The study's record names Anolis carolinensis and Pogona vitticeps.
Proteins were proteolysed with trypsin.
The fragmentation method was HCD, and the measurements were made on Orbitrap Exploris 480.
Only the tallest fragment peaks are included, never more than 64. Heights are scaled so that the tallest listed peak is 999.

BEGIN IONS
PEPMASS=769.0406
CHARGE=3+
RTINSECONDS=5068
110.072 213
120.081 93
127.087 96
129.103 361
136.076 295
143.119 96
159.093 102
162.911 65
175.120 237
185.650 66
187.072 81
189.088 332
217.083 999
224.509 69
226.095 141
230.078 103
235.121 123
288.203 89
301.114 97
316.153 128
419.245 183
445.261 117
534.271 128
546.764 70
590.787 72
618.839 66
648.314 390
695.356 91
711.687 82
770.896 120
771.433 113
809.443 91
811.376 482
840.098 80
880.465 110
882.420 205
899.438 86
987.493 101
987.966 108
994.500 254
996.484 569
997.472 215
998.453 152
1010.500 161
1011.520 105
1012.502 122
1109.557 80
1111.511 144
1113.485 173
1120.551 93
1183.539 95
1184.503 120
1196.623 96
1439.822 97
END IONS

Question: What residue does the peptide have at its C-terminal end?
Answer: The residue is arginine (R).

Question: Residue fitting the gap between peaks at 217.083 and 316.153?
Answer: The gap equals 99.070 and corresponds to valine (V), which has a residue mass of 99.068.

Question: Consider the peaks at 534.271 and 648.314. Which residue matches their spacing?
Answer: The difference is 114.043, which corresponds to asparagine (N), residue mass 114.043.

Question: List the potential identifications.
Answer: SEVPPHIYSIADNAYNDMLR (99%)

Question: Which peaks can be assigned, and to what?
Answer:
110.072 → immonium H
136.076 → immonium Y
175.120 → y1
187.072 → int AD
189.088 → a2
217.083 → b2
230.078 → int DN
235.121 → int PH
288.203 → y2
301.114 → int ADN
316.153 → b3
419.245 → y3
445.261 → int PPHI
534.271 → y4
648.314 → y5
695.356 → int PPHIYS
811.376 → y6
882.420 → y7
1010.500 → b9

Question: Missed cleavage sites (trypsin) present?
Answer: Count: 0.